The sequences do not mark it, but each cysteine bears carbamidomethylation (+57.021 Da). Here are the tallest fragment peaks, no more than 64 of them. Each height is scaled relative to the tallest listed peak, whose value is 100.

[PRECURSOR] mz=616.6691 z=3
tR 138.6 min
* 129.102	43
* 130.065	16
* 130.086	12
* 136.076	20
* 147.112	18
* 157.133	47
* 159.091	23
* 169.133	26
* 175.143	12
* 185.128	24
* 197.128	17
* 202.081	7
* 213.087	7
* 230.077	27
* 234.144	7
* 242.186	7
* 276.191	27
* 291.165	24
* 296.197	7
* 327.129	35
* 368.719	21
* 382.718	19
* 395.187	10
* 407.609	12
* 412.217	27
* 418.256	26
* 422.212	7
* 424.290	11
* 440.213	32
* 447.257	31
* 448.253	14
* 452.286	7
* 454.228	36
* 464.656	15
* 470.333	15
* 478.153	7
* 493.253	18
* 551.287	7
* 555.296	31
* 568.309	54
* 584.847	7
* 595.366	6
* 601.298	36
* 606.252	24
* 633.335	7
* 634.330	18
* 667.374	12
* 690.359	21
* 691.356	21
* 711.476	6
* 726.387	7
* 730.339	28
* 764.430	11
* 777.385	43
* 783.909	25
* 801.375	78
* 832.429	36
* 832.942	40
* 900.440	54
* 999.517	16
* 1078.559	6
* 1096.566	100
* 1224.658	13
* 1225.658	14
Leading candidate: LAPN[Deamidated]NLKPVVAEFYGSK
Estimated confidence: 0.80
Runners-up: LAPNN[Deamidated]LKPVVAEFYGSK, 0.15
Positional isomers that this scan does not fully resolve.
Organism: Homo sapiens
Measured neutral mass: 1846.985 Da
Labelled peaks, taking the likeliest candidate:
- 129.10: y1-H2O
- 130.09: y1-NH3
- 136.08: imm. Y
- 147.11: y1
- 157.13: a2
- 169.13: int. PV-CO
- 185.13: b2
- 197.13: int. PV
- 202.08: int. N[Deamidated]N-CO
- 213.09: int. PN[Deamidated]
- 230.08: int. N[Deamidated]N
- 234.14: y2
- 242.19: int. LK
- 291.17: y3
- 296.20: int. PVV
- 327.13: int. PN[Deamidated]N
- 424.29: int. KPVV
- 440.21: int. PN[Deamidated]NL
- 454.23: y4
- 555.30: y15 3+
- 568.31: int. PN[Deamidated]NLK
- 601.30: y5
- 730.34: y6
- 783.91: y14 2+
- 801.38: y7
- 832.43: y15 2+
- 900.44: y8
- 999.52: y9
- 1078.56: y10-H2O
- 1096.57: y10
- 1224.66: y11
- 1225.66: y11 13C

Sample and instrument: Sample origin: Homo sapiens. The sample: material: omental adipose tissue; method: label-free, Q Exactive. The spectra were recorded with HCD fragmentation.